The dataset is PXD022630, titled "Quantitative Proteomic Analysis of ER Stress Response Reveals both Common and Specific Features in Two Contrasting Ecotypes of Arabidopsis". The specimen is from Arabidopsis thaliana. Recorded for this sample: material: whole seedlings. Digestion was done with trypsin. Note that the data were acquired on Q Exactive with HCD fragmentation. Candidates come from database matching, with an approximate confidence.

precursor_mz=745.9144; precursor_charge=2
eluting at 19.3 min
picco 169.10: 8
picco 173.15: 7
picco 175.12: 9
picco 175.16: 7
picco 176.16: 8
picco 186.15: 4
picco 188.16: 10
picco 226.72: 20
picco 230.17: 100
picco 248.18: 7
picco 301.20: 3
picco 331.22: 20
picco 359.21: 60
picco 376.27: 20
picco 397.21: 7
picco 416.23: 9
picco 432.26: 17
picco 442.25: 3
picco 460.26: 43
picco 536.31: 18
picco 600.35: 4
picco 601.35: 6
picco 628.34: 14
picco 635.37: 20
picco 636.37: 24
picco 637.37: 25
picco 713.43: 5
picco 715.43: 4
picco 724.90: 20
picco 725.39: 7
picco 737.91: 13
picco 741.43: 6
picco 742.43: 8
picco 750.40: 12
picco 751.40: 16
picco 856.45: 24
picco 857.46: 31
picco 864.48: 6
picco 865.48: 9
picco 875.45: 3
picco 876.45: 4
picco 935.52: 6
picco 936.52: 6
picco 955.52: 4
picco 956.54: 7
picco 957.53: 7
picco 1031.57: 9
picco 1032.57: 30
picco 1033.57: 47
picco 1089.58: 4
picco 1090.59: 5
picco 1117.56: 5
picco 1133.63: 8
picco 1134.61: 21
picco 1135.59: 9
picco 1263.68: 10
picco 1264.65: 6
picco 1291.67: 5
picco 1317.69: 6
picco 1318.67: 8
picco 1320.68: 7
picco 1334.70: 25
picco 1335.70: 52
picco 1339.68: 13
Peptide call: [+229.1629]-ETPAIDVC[+57.0215]K[+229.1629] (prob. 0.99)
Mods: a TMT 6/10/11-plex tag on the N-terminus, carbamidomethylation on C8 and a TMT 6/10/11-plex tag on K9
Chemical formula: C59[13C]8H113N13[15N]2O20S
Calculated monoisotopic mass: 1489.8216 Da
Mass error: -4.9 ppm
Matched intensity: 41%
Backbone bonds with an ion: 7 of 8
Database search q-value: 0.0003
Order not shown by the fragments: P3-A4
Explained peaks: y1 +K[+229.1629] at 376.27 | y2 +C[+57.0215] at 536.31 | y3 +V at 635.37 | y4 +D at 750.40 | y7 +PAI at 1031.57 | b1 +[+229.1629]-E at 359.21 | b2 +T at 460.26 | b4 +PA at 628.34 | b5 +I at 741.43 | b6 +D at 856.45 | b7 +V at 955.52 | b2-H2O at 442.25 | a1 at 331.22 | a2 at 432.26 | a4 at 600.35 | a5 at 713.43 | int. PAID at 397.21 | tag ion at 230.17